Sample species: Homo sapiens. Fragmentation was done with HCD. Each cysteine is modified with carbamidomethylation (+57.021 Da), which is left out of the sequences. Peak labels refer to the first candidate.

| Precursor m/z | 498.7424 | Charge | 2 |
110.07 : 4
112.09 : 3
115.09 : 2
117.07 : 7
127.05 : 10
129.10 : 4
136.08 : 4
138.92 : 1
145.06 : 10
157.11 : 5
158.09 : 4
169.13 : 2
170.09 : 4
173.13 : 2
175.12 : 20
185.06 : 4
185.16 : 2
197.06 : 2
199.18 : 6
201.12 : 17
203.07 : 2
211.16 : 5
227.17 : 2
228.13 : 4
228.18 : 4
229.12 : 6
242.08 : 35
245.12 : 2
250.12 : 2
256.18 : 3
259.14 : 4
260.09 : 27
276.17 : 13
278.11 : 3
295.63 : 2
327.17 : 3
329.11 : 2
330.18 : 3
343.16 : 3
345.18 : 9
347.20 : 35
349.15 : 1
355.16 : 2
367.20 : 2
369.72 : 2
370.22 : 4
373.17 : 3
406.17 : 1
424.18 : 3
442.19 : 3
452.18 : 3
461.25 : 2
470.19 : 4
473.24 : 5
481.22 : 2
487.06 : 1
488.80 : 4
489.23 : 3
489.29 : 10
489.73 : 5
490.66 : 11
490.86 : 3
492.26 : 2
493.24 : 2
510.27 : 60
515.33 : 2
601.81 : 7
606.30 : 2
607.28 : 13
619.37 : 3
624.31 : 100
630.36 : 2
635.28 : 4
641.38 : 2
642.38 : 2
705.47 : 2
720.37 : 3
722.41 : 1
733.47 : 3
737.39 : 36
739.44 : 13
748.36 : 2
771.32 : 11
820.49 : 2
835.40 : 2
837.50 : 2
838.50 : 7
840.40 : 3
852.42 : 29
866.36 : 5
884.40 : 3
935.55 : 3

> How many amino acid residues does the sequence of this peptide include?
The peptide is 9 residues long.

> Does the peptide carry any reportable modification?
Negative.

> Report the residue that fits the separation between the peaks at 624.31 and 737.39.
Between the peaks lies a gap of 113.08, matching leucine or isoleucine (L/I), for which the residue mass is 113.08.

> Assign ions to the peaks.
| m/z | ion |
|---|---|
| 175.12 | y1 +R |
| 276.17 | y2 +T |
| 347.20 | y3 +A |
| 510.27 | y4 +Y |
| 624.31 | y5 +N |
| 737.39 | y6 +L |
| 852.42 | y7 +D |
| 145.06 | b2 +GS |
| 260.09 | b3 +D |
| 373.17 | b4 +L |
| 157.11 | y1-H2O |
| 158.09 | y1-NH3 |
| 259.14 | y2-NH3 |
| 330.18 | y3-NH3 |
| 492.26 | y4-H2O |
| 493.24 | y4-NH3 |
| 606.30 | y5-H2O |
| 607.28 | y5-NH3 |
| 720.37 | y6-NH3 |
| 835.40 | y7-NH3 |
| 127.05 | b2-H2O |
| 242.08 | b3-H2O |
| 355.16 | b4-H2O |
| 470.19 | b5-NH3 |
| 117.07 | a2 |
| 345.18 | a4 |
| 489.73 | precursor-H2O++ |
| 185.06 | internal-SD-H2O |
| 201.12 | internal-DL-CO |
| 203.07 | internal-SD |
| 228.13 | internal-LN |
| 229.12 | internal-DL |
| 250.12 | internal-NY-CO |
| 278.11 | internal-NY |
| 343.16 | internal-DLN |
| 349.15 | internal-NYA |
| 112.09 | Imm-R-NH3 |
| 136.08 | Imm-Y |

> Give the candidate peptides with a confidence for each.
GSDLNYATR - confident, 99%

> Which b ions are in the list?
b2, b3 and b4.

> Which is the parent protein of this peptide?
Eukaryotic translation initiation factor 3 subunit A (EIF3A, Q14152), residues 494 to 502.

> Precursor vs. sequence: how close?
Referenced to the computed m/z of 498.7409, the error is +3.0 ppm.